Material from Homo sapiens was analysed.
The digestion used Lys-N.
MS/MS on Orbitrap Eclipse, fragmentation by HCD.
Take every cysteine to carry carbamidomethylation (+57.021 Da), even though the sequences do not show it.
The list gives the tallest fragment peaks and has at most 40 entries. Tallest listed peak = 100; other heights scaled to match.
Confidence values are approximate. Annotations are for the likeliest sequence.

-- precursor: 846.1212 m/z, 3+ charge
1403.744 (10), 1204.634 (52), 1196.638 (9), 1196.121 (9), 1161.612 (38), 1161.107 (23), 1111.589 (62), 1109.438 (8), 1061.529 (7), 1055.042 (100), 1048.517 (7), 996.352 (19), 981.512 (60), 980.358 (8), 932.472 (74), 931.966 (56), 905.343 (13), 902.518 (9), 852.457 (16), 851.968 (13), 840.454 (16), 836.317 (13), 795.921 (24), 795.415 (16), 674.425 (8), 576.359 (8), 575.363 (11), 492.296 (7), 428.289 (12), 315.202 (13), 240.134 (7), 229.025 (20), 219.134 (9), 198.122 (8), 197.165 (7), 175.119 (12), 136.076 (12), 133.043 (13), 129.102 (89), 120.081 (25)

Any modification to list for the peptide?
Modifications to report: none.

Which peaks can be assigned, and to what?
1055.04 = y18^2+, 932.47 = y16^2+ isotope, 1111.59 = y19^2+, 981.51 = y17^2+, 931.97 = y16^2+, 1204.63 = y21^2+, 1161.61 = y20^2+ isotope, 120.08 = F immonium, 795.92 = y14^2+ isotope, 1161.11 = y20^2+, 840.45 = parent-NH3^3+, 795.42 = y14^2+, 851.97 = y15^2+, 133.04 = C(cam) immonium, 315.20 = b3, 428.29 = b4, 175.12 = y1, 575.36 = b5, 902.52 = y8, 1196.12 = y21-NH3^2+, 674.43 = b6, 198.12 = b2-H2O, 492.30 = y4

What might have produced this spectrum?
KSVLFVCLGNICRSPIAEAVFR, very high, 99%

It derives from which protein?
Low molecular weight phosphotyrosine protein phosphatase (ACP1, P24666), residues 7 to 28.

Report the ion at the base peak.
The ion y18^2+ gives the peak at m/z 1055.042; it corresponds to the last 18 residues (FVCLGNICRSPIAEAVFR), charge 2+.